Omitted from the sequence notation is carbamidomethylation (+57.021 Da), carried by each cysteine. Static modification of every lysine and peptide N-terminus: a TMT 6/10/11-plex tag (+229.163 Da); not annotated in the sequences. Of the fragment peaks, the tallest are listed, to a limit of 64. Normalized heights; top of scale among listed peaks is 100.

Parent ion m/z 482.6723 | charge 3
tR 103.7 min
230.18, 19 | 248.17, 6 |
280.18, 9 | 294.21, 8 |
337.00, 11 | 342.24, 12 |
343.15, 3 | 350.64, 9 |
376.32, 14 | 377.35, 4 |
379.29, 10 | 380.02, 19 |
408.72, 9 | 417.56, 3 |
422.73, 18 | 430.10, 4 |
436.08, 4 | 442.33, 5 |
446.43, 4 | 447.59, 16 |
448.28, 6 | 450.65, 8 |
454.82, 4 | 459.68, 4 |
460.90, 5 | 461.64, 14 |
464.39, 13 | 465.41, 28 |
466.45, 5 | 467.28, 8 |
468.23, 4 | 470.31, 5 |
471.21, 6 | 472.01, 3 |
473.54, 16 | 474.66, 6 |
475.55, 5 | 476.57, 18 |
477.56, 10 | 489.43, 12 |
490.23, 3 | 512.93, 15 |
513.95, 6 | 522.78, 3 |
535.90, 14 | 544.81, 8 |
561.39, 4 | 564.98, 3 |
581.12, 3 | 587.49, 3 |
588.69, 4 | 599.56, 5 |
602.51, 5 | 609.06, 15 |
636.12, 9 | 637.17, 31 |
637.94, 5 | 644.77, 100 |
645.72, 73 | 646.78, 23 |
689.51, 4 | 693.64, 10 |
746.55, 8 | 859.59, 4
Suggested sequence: KLGSLLK
Assignment confidence: 0.99
PTMs: only the fixed ones
Formula: C59[13C]12H127N12[15N]3O15
Calculated mass: 1444.9950 Da
Intensity explained: 15%
Bonds covered: 6 of 6
Protein match: Tumor necrosis factor receptor superfamily member 3 (LTBR, P36941)
Location: 257-263
Measured neutral mass: 1444.995 Da
Order taken from the database: none
Annotated peaks: {"y1": 376.32, "y2": 489.43, "y3": 602.51, "y4": 689.51, "y5": 746.55, "y6": 859.59, "b1": 587.49, "b1^2+": 294.21, "b3^2+": 379.29, "b4^2+": 422.73, "b6^2+": 535.90, "y1 M+1": 377.35, "y2 M+1": 490.23}

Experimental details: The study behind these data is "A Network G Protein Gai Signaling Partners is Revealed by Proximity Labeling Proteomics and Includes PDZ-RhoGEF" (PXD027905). The sample comes from Homo sapiens. The proteins had been digested by trypsin. Spectra from Orbitrap Fusion, fragmentation method CID. Fragments were measured at unit resolution, so match them within 0.5 m/z.